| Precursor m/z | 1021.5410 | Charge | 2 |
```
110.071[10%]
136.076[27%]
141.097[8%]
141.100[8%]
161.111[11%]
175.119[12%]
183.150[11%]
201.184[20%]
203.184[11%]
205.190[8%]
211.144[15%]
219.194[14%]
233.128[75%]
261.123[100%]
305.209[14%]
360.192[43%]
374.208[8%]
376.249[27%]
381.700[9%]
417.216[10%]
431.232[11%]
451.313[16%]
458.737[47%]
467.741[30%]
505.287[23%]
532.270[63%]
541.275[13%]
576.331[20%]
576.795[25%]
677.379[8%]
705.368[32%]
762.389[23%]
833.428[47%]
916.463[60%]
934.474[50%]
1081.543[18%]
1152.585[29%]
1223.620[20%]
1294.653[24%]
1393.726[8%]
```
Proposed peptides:
  [+304.2054]-AEAEGATFAAAVLPYVAS 99%
Calculated mass: 2041.0675 Da
Cleavages seen: 12 of 17
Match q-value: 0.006
Source protein: Iron starvation induced protein (ISIP2A, B7FYL2)
Residues: 404-421
Species: Phaeodactylum tricornutum
Measured neutral mass: 2041.067 Da
Peptide ends: one end was not made by the enzyme
Explained peaks:
* 261.123 = internal-PY
* 233.128 = internal-PY-CO
* 916.463 = b_7-H2O
* 934.474 = b_7
* 833.428 = b_6
* 360.192 = internal-PYV
* 705.368 = b_4
* 1152.585 = b_9
* 136.076 = immonium Y
* 376.249 = b_1
* 1294.653 = b_11
* 762.389 = b_5
* 505.287 = b_2
* 576.331 = b_3
* 1223.620 = b_10
* 1081.543 = b_8
* 211.144 = internal-LP
* 305.209 = whole tag
* 183.150 = internal-LP-CO
* 1393.726 = b_12
* 677.379 = a_4
* 374.208 = internal-LPY

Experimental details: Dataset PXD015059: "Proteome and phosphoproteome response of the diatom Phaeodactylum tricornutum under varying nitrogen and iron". Species of origin: Phaeodactylum tricornutum. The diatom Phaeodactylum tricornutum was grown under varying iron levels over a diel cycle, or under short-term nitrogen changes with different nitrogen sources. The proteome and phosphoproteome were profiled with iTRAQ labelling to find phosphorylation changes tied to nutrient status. Proteins were proteolysed with trypsin. The mass spectrometer was LTQ Orbitrap Velos.